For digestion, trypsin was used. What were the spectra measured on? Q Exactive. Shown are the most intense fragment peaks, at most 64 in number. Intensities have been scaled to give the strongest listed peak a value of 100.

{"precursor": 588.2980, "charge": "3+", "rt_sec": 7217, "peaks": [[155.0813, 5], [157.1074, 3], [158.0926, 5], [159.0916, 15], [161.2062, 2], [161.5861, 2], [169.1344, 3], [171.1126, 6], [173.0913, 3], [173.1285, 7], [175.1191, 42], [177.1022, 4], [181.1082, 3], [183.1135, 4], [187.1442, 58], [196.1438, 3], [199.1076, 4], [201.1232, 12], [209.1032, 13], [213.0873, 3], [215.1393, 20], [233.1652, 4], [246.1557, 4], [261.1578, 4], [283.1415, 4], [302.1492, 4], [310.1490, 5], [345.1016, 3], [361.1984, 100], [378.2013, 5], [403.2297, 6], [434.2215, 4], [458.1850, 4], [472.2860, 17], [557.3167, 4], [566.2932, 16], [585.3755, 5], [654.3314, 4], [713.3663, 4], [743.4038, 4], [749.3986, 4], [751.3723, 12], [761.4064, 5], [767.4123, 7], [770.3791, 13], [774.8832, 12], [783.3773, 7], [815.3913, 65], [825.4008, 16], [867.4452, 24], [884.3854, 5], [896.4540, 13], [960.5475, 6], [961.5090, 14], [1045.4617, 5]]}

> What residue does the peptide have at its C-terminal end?
Residue: arginine (R).

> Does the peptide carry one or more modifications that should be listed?
No modifications to list.

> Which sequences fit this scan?
ITNRPANEPGFYLDR - 0.99

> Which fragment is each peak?
175.12 = y1 | 403.23 = y3 | 566.29 = y4 | 713.37 = y5 | 770.38 = y6 | 867.45 = y7 | 434.22 = y7(2+) | 774.88 = y13(2+) | 825.40 = y14(2+) | 215.14 = b2 | 767.41 = b7 | 896.45 = b8 | 157.11 = y1-18 | 158.09 = y1-17 | 749.40 = b7-18 | 187.14 = a2 | 283.14 = internal-PAN | 302.15 = internal-PGF

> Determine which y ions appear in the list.
y1, y3, y4, y5, y6, y7, y13 and y14.

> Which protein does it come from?
Multifunctional fusion protein (rbcS, A0A8F0WFD7, Thalassiosira pseudonana), residues 100 to 114.

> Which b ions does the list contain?
b2, b7 and b8.

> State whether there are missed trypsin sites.
No, none.